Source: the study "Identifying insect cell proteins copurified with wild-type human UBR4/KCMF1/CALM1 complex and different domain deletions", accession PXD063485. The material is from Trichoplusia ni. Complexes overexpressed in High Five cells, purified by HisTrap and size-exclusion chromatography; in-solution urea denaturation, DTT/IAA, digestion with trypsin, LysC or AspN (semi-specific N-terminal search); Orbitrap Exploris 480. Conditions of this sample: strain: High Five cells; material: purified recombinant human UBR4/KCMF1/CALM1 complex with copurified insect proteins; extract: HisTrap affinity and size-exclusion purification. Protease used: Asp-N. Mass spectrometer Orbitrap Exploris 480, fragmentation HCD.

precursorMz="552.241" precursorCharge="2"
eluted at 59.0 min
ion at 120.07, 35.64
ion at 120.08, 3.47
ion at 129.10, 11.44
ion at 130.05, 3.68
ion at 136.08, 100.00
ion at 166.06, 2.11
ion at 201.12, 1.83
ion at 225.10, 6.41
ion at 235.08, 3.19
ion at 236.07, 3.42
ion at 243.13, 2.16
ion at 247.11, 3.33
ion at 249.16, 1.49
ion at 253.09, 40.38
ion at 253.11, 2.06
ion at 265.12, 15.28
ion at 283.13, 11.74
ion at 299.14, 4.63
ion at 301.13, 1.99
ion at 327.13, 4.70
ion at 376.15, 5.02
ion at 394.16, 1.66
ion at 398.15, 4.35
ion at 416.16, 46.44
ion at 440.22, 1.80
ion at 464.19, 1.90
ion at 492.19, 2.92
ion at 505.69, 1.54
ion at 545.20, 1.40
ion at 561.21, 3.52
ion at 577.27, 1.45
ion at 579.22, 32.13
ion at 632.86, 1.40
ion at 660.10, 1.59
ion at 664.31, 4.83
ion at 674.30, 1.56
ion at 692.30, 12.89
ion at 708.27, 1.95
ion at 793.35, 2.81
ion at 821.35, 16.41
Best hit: DHYYIEYT
Estimated probability: 0.90
Modifications: none
Elemental formula: C52H66N10O17
Calculated monoisotopic mass: 1102.4607 Da
Intensity explained: 88%
Bond coverage: 6 of 7
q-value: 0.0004
Protein: Digestive cysteine proteinase 2 (LOC113494464, A0A7E5VJZ2)
Location: 188-195
Protein's organism: Trichoplusia ni
Observed mass: 1102.467 Da
Residues the ladder does not order: D1-H2
Matched peaks:
y1 120.07
y2 283.13
b2 253.09
b3 416.16
b4 579.22
b5 692.30
b6 821.35
y2-H2O 265.12
y3-H2O 394.16
b2-H2O 235.08
b3-H2O 398.15
b4-H2O 561.21
b5-H2O 674.30
a2 225.10
a5 664.31
a6 793.35
IE internal 243.13
YY-CO internal 299.14
HY internal 301.13
YY internal 327.13
YYI internal 440.22
HYY internal 464.19
immonium Y 136.08